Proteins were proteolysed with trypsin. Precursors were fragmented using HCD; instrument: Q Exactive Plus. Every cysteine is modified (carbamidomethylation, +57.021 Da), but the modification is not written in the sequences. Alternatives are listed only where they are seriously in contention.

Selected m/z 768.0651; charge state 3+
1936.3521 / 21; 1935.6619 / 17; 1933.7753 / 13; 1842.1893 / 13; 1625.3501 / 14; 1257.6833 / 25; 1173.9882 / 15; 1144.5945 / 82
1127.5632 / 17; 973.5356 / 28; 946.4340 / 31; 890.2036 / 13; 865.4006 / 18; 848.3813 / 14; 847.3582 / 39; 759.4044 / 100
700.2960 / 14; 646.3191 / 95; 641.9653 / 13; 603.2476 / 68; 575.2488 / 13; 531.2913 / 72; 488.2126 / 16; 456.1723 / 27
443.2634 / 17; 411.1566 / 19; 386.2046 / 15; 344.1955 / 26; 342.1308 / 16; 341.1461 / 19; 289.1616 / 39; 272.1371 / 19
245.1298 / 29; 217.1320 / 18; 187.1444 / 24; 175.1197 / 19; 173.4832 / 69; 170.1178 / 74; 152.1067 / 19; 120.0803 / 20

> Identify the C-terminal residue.
The residue is arginine (R).

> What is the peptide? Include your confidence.
DPENFPFVVLGNK[hydroxyisobutyryl]IDLENR - 0.90

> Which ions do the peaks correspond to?
175.1197 is y1; 289.1616 is y2; 531.2913 is y4; 646.3191 is y5; 759.4044 is y6; 973.5356 is y7; 1144.5945 is y9; 1257.6833 is y10; 342.1308 is b3; 456.1723 is b4; 603.2476 is b5; 700.2960 is b6; 847.3582 is b7; 946.4340 is b8; 272.1371 is y2-NH3; 1127.5632 is y9-NH3; 575.2488 is a5; 245.1298 is internal-FP; 341.1461 is internal-PEN; 344.1955 is internal-PFV; 386.2046 is internal-GNK[hydroxyisobutyryl]; 443.2634 is internal-PFVV; 488.2126 is internal-PENF; 120.0803 is immonium F

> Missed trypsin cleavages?
No.

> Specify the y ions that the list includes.
y1, y2, y4, y5, y6, y7, y9 and y10.